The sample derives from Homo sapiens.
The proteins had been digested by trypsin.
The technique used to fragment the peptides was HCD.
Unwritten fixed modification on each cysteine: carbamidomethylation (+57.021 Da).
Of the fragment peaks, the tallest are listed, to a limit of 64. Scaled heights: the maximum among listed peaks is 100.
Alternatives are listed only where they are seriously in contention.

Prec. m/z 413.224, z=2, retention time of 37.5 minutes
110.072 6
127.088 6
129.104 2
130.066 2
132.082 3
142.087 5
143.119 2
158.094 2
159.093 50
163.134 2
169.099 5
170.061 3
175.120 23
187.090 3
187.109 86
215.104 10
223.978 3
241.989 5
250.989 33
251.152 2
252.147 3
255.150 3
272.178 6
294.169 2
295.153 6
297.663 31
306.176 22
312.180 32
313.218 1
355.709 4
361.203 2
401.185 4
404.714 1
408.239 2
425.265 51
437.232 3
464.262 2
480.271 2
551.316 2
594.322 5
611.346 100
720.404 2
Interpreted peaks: 175.120 [y1+]; 312.180 [y2+]; 425.265 [y3+]; 611.346 [y4+]; 306.176 [y4++]; 355.709 [y5++]; 215.104 [b2+]; 401.185 [b3+]; 158.094 [y1-NH3+]; 294.169 [y2-H2O+]; 295.153 [y2-NH3+]; 408.239 [y3-NH3+]; 594.322 [y4-NH3+]; 297.663 [y4-NH3++]; 187.109 [a2+]; 404.714 [parent-NH3++]; 251.152 [int. LH]; 437.232 [int. WLH]; 110.072 [imm H]; 159.093 [imm W]
Assignment: DVWLHR (almost certain, 99%)
Monoisotopic mass: 824.4293 Da | Matched intensity: 82% | Bonds covered: 5 of 5 | Protein match: Calreticulin-3 (CALR3, Q96L12) | Protein's organism: Homo sapiens | Order not fixed by the main ion series: none